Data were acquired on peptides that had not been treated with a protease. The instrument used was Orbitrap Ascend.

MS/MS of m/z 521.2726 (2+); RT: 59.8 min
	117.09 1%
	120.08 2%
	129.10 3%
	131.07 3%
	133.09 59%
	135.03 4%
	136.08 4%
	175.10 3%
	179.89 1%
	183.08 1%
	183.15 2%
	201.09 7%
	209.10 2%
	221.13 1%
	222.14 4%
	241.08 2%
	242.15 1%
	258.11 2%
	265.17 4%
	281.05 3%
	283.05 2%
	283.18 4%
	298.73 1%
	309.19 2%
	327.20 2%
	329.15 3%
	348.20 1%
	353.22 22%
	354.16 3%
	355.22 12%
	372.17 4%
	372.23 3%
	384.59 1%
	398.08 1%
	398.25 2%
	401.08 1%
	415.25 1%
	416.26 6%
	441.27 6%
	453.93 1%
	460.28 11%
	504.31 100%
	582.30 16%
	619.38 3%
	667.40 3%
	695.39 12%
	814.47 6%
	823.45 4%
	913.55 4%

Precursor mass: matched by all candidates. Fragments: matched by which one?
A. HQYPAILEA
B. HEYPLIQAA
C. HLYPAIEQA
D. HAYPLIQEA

Answer: D

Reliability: 99%
Fragment ions: 136.08 Y immonium; 201.09 y2-H2O; 209.10 b2; 329.15 y3-H2O; 348.20 b6(2+); 354.16 b3-H2O; 372.17 b3; 582.30 b5; 667.40 a6; 695.39 b6; 823.45 b7